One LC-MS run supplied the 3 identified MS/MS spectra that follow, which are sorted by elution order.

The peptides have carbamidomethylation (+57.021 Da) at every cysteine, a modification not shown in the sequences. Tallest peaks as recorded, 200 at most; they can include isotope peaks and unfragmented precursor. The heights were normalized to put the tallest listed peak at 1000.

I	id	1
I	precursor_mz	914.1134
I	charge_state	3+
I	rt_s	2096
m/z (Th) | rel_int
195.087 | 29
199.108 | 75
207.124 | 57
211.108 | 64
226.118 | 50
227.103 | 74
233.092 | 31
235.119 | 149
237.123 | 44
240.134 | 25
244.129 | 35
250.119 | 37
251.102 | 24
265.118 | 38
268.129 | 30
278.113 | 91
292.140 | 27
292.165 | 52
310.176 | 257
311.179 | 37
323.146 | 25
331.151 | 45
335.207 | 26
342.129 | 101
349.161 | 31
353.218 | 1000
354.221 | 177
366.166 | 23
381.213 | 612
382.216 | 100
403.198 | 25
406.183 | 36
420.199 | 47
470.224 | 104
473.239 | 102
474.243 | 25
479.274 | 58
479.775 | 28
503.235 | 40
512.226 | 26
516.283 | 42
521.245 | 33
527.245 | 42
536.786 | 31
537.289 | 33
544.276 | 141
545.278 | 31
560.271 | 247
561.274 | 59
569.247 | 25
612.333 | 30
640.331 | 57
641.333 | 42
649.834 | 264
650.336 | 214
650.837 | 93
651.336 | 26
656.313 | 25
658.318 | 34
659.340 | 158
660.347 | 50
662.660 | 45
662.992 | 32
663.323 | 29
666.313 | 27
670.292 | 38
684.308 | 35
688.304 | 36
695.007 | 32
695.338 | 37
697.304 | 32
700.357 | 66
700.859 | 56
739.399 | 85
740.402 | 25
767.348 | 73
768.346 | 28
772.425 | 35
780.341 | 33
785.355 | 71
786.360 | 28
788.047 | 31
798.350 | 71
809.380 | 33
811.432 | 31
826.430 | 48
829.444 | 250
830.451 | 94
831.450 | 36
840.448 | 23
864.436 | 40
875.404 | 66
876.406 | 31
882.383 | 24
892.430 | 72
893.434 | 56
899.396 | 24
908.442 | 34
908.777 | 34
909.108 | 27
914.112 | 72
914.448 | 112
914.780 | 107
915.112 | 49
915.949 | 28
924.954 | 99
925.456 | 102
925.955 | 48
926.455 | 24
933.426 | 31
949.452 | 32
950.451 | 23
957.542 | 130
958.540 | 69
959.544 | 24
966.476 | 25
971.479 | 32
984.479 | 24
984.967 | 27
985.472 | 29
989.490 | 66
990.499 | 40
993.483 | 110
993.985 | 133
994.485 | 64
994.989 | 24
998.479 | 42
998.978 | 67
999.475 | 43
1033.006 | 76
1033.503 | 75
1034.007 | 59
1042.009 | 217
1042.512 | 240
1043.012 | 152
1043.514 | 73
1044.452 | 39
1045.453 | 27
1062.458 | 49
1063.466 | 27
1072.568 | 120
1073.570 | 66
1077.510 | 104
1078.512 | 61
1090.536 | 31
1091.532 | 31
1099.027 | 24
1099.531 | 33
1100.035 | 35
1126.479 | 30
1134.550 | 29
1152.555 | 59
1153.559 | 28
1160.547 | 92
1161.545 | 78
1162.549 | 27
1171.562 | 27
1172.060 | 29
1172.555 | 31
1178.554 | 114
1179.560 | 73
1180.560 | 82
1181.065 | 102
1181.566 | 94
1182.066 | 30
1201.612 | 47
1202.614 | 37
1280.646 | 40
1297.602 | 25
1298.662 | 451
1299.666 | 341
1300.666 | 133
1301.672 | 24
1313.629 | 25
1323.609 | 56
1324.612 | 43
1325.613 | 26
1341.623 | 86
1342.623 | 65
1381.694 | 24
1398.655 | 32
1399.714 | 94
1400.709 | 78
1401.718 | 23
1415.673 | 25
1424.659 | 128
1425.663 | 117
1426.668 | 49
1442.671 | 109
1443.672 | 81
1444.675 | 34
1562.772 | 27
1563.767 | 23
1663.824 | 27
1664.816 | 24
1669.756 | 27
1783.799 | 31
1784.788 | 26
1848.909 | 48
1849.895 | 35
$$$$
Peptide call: [Gln->pyro-Glu]-QVGIYNPHGQTYTPEDKGIVSYYK
Posterior probability: 0.99
Share of listed intensity explained: 84%
From protein: Pyruvate dehydrogenase E1 component (aceE, B6ELF6)
Taxon: Aliivibrio salmonicida
Ions assigned: int. HG at 195.087 | int. TP at 199.108 | int. PH-CO at 207.124 | b2 at 211.108 | int. PE at 227.103 | int. PH at 235.119 | y3^2+ at 237.123 | a3 at 240.134 | int. DK at 244.129 | b3-H2O at 250.119 | b3-NH3 at 251.102 | int. TY at 265.118 | b3 at 268.129 | int. YN at 278.113 | int. PHG at 292.140 | y2-H2O at 292.165 | y2 at 310.176 | y2 13C at 311.179 | int. HGQ at 323.146 | int. PED at 342.129 | int. NPH at 349.161 | a4 at 353.218 | a4 13C at 354.221 | int. TYT at 366.166 | b4 at 381.213 | b4 13C at 382.216 | int. NPHG at 406.183 | int. PHGQ at 420.199 | int. PEDK at 470.224 | y3 at 473.239 | y3 13C at 474.243 | y8^2+ at 479.274 | y8^2+ 13C at 479.775 | int. YNPH at 512.226 | a5 at 516.283 | int. PHGQT at 521.245 | b5-NH3 at 527.245 | y9^2+ at 536.786 | y9^2+ 13C at 537.289 | b5 at 544.276 | b5 13C at 545.278 | y4 at 560.271 | y4 13C at 561.274 | int. PEDKGI at 640.331 | int. PEDKGI 13C at 641.333 | y11^2+ at 649.834 | y11^2+ 13C at 650.336 | y11^2+ 13C2 at 650.837 | y11^2+ 13C3 at 651.336 | b6 at 658.318 | y5 at 659.340 | y5 13C at 660.347 | int. PHGQTY at 684.308 | y12^2+ at 700.357 | y12^2+ 13C at 700.859 | y6 at 772.425 | y7-H2O at 811.432 | y7 at 829.444 | y7 13C at 830.451 | y7 13C2 at 831.450 | a8 at 864.436 | b8-NH3 at 875.404 | b8-NH3 13C at 876.406 | b8 at 892.430 | b8 13C at 893.434 | parent-NH3^3+ at 908.442 | parent-NH3^3+ 13C at 908.777 | parent-NH3^3+ 13C2 at 909.108 | parent^3+ at 914.112 | parent^3+ 13C at 914.448 | parent^3+ 13C2 at 914.780 | parent^3+ 13C3 at 915.112 | y16-H2O^2+ at 915.949 | y16^2+ at 924.954 | y16^2+ 13C at 925.456 | y16^2+ 13C2 at 925.955 | y16^2+ 13C3 at 926.455 | b9 at 949.452 | b9 13C at 950.451 | y8 at 957.542 | y8 13C at 958.540 | y8 13C2 at 959.544 | y17-H2O^2+ at 984.479 | y17^2+ at 993.483 | y17^2+ 13C at 993.985 | y17^2+ 13C2 at 994.485 | y17^2+ 13C3 at 994.989 | y18^2+ at 1042.009 | y18^2+ 13C at 1042.512 | y18^2+ 13C2 at 1043.012 | y18^2+ 13C3 at 1043.514 | y9 at 1072.568 | y9 13C at 1073.570 | b10 at 1077.510 | b10 13C at 1078.512 | y19^2+ at 1099.027 | y19^2+ 13C at 1099.531 | y19^2+ 13C2 at 1100.035 | b21^2+ at 1134.550 | b11-H2O at 1160.547 | b11-H2O 13C at 1161.545 | b11-H2O 13C2 at 1162.549 | y20-H2O^2+ at 1171.562 | y20-H2O^2+ 13C at 1172.060 | y20-H2O^2+ 13C2 at 1172.555 | b11 at 1178.554 | b11 13C at 1179.560 | y20^2+ at 1180.560 | y20^2+ 13C at 1181.065 | y20^2+ 13C2 at 1181.566 | y20^2+ 13C3 at 1182.066 | y10 at 1201.612 | y10 13C at 1202.614 | y11-H2O at 1280.646 | b23^2+ at 1297.602 | y11 at 1298.662 | y11 13C at 1299.666 | y11 13C2 at 1300.666 | y11 13C3 at 1301.672 | a12 at 1313.629 | b12-H2O at 1323.609 | b12-H2O 13C at 1324.612 | b12-H2O 13C2 at 1325.613 | b12 at 1341.623 | b12 13C at 1342.623 | y12-H2O at 1381.694 | y12 at 1399.714 | y12 13C at 1400.709 | y12 13C2 at 1401.718 | b13-H2O at 1424.659 | b13-H2O 13C at 1425.663 | b13-H2O 13C2 at 1426.668 | b13 at 1442.671 | b13 13C at 1443.672 | b13 13C2 at 1444.675 | y13 at 1562.772 | y13 13C at 1563.767 | y14 at 1663.824 | y14 13C at 1664.816 | b16 at 1783.799 | b16 13C at 1784.788 | y16 at 1848.909

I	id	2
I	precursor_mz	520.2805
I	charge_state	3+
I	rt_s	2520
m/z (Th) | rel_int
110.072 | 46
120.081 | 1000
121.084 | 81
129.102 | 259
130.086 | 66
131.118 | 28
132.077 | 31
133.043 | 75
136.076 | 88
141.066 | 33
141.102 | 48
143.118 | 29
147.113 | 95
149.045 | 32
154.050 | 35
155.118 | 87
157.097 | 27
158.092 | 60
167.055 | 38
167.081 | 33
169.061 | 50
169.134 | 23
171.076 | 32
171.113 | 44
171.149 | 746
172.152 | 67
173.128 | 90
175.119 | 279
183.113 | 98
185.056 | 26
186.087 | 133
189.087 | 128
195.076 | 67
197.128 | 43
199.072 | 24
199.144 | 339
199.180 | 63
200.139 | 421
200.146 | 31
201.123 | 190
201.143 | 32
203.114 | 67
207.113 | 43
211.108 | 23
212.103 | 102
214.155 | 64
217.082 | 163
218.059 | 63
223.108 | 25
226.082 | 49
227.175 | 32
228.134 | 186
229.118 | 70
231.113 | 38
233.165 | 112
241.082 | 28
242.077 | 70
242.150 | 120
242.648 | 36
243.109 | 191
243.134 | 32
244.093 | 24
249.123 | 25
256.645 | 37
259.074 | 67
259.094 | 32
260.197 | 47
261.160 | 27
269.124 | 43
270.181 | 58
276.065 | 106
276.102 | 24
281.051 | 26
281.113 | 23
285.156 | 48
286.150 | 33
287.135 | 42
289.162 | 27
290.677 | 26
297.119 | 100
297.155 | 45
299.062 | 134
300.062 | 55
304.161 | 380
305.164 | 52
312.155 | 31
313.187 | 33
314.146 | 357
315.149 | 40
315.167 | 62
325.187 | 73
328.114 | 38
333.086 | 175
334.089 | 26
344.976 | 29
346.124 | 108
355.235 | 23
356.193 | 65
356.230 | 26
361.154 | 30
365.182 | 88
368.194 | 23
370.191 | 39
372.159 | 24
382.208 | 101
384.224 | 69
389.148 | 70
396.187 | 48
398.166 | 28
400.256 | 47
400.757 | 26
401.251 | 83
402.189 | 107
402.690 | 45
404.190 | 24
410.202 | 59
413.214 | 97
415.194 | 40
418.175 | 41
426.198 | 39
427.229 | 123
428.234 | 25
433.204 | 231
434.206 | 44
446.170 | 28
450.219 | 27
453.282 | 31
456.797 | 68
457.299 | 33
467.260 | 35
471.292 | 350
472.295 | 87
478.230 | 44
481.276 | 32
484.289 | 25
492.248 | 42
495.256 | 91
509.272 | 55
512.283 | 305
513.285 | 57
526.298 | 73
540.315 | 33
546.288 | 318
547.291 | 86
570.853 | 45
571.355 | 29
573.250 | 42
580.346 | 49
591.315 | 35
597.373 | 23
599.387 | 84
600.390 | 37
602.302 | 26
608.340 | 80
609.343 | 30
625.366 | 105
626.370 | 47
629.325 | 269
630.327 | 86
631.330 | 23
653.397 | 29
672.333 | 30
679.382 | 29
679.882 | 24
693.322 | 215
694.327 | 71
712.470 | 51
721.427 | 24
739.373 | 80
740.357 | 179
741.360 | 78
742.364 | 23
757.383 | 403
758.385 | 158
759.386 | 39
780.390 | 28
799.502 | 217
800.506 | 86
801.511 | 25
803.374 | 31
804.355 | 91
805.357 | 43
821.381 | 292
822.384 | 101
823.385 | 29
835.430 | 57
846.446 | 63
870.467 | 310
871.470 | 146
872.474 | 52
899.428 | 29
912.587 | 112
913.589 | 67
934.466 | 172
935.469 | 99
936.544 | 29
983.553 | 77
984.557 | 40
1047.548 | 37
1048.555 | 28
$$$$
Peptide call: VVANQIIQM[Oxidation]LEER
Posterior probability: 0.99
Share of listed intensity explained: 43%
From protein: Shikimate kinase (aroK, B6EM43)
Taxon: Aliivibrio salmonicida
Ions assigned: y1-NH3 at 158.092 | a2 at 171.149 | a2 13C at 172.152 | y1 at 175.119 | b2 at 199.144 | b2 13C at 200.146 | b3 at 270.181 | int. VAN at 285.156 | y2-H2O at 286.150 | y2-NH3 at 287.135 | y2 at 304.161 | y2 13C at 305.164 | int. ANQ at 314.146 | int. ANQ 13C at 315.149 | int. QII at 355.235 | int. NQI at 356.193 | a4 at 356.230 | b4 at 384.224 | y6-H2O^2+ at 402.189 | y6-H2O^2+ 13C at 402.690 | int. VANQ at 413.214 | y3-H2O at 415.194 | int. ANQI at 427.229 | int. ANQI 13C at 428.234 | y3 at 433.204 | y3 13C at 434.206 | a5 at 484.289 | b5-NH3 at 495.256 | b5 at 512.283 | b5 13C at 513.285 | y4 at 546.288 | y4 13C at 547.291 | a6 at 597.373 | b6-NH3 at 608.340 | b6-NH3 13C at 609.343 | b6 at 625.366 | b6 13C at 626.370 | y5-CH4SO at 629.325 | y5-CH4SO 13C at 630.327 | y5-CH4SO 13C2 at 631.330 | y11-NH3^2+ at 672.333 | y5 at 693.322 | y5 13C at 694.327 | b7-NH3 at 721.427 | y6-CH4SO at 757.383 | y6-CH4SO 13C at 758.385 | y6-CH4SO 13C2 at 759.386 | y6-H2O at 803.374 | y6-NH3 at 804.355 | y6-NH3 13C at 805.357 | y6 at 821.381 | y6 13C at 822.384 | y6 13C2 at 823.385 | y7-CH4SO at 870.467 | y7-CH4SO 13C at 871.470 | y7-CH4SO 13C2 at 872.474 | y7 at 934.466 | y7 13C at 935.469 | y8-CH4SO at 983.553 | y8-CH4SO 13C at 984.557 | y8 at 1047.548 | y8 13C at 1048.555

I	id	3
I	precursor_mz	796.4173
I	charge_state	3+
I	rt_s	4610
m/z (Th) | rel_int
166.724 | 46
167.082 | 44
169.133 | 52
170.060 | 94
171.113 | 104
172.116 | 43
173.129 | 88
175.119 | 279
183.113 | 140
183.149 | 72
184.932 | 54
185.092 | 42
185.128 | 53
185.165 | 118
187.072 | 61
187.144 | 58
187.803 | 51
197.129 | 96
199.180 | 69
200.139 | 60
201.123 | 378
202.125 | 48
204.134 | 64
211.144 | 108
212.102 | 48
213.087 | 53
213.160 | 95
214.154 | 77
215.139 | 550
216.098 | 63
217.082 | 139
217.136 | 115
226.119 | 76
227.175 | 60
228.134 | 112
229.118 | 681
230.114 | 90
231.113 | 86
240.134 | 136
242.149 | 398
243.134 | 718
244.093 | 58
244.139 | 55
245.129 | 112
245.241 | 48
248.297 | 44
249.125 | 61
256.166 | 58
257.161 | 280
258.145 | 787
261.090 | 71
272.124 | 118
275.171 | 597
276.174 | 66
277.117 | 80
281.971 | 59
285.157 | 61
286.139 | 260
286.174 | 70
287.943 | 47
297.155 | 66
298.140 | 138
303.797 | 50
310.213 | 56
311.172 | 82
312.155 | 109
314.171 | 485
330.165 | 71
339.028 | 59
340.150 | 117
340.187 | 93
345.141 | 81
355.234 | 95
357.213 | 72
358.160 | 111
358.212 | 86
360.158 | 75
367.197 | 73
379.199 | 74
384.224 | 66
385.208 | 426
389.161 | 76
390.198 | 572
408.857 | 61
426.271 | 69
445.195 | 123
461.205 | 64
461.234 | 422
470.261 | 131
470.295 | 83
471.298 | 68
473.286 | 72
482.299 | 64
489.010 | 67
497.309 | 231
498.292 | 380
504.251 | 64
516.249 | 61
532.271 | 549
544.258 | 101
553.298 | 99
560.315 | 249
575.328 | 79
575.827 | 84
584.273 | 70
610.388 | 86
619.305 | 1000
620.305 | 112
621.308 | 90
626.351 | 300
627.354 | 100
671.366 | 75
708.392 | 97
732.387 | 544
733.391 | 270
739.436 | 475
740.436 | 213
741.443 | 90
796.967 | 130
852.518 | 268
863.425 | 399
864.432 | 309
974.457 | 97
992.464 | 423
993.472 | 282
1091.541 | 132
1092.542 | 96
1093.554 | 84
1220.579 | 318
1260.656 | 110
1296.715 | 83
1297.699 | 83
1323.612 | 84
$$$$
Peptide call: LEAAIQLIDTVEVEMLSAADQK
Posterior probability: 0.99
Share of listed intensity explained: 74%
From protein: DUF3010 domain-containing protein (VSAL_II0589, B6ERL0)
Taxon: Aliivibrio salmonicida
Ions assigned: int. TV-CO at 173.129 | int. TV-H2O at 183.113 | int. AI at 185.128 | int. AD at 187.072 | int. LI-CO at 199.180 | int. TV at 201.123 | int. TV 13C at 202.125 | int. SAA-H2O at 212.102 | int. IQ-CO at 214.154 | a2 at 215.139 | int. DQ-CO at 216.098 | int. DT at 217.082 | int. LI at 227.175 | int. ID at 229.118 | int. SAA at 230.114 | int. IQ at 242.149 | b2 at 243.134 | int. DQ at 244.093 | b2 13C at 244.139 | int. AAI at 256.166 | y2-H2O at 257.161 | y2-NH3 at 258.145 | int. EM at 261.090 | int. EAA at 272.124 | y2 at 275.171 | y2 13C at 276.174 | a3 at 286.174 | int. IDT-H2O at 312.155 | b3 at 314.171 | int. IDT at 330.165 | int. EVE-H2O at 340.150 | int. SAAD at 345.141 | int. IQL at 355.234 | a4 at 357.213 | int. EVE at 358.160 | int. VEM at 360.158 | b4-H2O at 367.197 | int. AAIQ at 384.224 | b4 at 385.208 | y3 at 390.198 | int. AIQL at 426.271 | int. DTVE at 445.195 | int. EMLS at 461.205 | y4 at 461.234 | int. QLID at 470.261 | a5 at 470.295 | b5 at 498.292 | y5 at 532.271 | y6 at 619.305 | y6 13C at 620.305 | y6 13C2 at 621.308 | b6 at 626.351 | b6 13C at 627.354 | y7 at 732.387 | y7 13C at 733.391 | b7 at 739.436 | b7 13C at 740.436 | b7 13C2 at 741.443 | b8 at 852.518 | y8 at 863.425 | y8 13C at 864.432 | y9-H2O at 974.457 | y9 at 992.464 | y9 13C at 993.472 | y10 at 1091.541 | y10 13C at 1092.542 | y10 13C2 at 1093.554 | y11 at 1220.579 | b12 at 1296.715

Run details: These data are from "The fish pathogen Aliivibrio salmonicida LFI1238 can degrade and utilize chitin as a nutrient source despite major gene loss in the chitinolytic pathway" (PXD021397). The sample derives from Aliivibrio salmonicida LFI1238. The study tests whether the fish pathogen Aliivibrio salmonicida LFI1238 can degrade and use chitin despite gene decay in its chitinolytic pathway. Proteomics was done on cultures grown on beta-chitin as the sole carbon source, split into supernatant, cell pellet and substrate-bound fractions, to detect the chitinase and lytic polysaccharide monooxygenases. The protein sample was treated with trypsin for digestion. Measured on Q Exactive (HCD).